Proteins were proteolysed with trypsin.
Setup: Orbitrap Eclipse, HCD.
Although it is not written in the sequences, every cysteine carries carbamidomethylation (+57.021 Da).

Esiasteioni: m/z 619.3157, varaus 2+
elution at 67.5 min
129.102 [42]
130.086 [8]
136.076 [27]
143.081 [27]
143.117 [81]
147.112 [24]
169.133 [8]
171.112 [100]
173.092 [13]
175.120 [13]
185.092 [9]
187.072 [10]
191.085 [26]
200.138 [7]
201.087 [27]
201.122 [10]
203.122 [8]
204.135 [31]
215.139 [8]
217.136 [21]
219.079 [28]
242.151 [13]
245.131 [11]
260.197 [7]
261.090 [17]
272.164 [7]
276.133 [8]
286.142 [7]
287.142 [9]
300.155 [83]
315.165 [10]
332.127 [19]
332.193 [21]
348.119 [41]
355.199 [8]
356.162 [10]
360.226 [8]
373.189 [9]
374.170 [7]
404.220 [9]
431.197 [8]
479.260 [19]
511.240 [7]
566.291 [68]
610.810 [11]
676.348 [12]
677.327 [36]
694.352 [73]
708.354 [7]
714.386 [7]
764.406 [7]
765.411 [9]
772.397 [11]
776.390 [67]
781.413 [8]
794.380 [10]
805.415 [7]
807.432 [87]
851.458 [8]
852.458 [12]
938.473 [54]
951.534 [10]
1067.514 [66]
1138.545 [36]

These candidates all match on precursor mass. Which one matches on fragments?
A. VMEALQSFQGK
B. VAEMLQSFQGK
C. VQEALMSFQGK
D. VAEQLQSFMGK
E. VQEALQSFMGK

Option B: VAEMLQSFQGK. Matched b and y ions by option: 10 for A, 14 for B, 6 for C, 7 for D and 3 for E.

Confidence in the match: 99%
Fragment matches: y1 at 147.112, y2 at 204.135, y3 at 332.193, y4 at 479.260, y5 at 566.291, y6 at 694.352, y7 at 807.432, y7++ at 404.220, y8 at 938.473, y9 at 1067.514, y10 at 1138.545, b2 at 171.112, b3 at 300.155, b4 at 431.197, y1-H2O at 129.102, y1-NH3 at 130.086, y3-NH3 at 315.165, y6-H2O at 676.348, y6-NH3 at 677.327, a2 at 143.117, internal-AE-CO at 173.092, internal-AE at 201.087, internal-ML-CO at 217.136, internal-LQ at 242.151, internal-ML at 245.131, internal-EM at 261.090, internal-FQ at 276.133, internal-AEM at 332.127, internal-MLQ at 373.189